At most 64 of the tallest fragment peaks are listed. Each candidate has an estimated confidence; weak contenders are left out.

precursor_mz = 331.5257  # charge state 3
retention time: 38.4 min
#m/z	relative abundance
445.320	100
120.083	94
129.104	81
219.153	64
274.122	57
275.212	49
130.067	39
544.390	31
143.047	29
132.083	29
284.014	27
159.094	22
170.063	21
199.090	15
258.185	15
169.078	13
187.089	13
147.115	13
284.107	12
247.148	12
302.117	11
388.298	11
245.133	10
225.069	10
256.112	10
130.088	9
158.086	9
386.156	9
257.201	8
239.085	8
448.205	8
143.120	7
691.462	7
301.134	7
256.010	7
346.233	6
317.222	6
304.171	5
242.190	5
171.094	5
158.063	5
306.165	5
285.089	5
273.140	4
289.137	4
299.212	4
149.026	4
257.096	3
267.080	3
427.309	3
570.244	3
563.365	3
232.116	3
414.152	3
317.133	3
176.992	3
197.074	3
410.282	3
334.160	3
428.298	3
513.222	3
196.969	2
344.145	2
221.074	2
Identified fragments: 120.083 (immonium F) | 129.104 (y1-H2O) | 130.088 (y1-NH3) | 147.115 (y1) | 159.094 (immonium W) | 219.153 (int FV-CO) | 242.190 (int LK) | 247.148 (int FV) | 257.201 (y2-H2O) | 258.185 (y2-NH3) | 274.122 (a2) | 275.212 (y2) | 284.107 (b2-H2O) | 285.089 (b2-NH3) | 299.212 (int GLK) | 302.117 (b2) | 304.171 (int FVG) | 306.165 (int WF-CO) | 334.160 (int WF) | 346.233 (y6 2+) | 388.298 (y3) | 427.309 (y4-H2O) | 428.298 (y4-NH3) | 445.320 (y4) | 544.390 (y5) | 691.462 (y6)
Match: N[Deamidated]WFVGLKK 95%
Mods: deamidation on N1
Error: +6.2 ppm
Explained intensity: 65%
Species: Homo sapiens
Order not fixed by the main ion series: N1-W2

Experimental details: Biological source: Homo sapiens. Proteolysis was carried out with trypsin. Peptide fragmentation: HCD.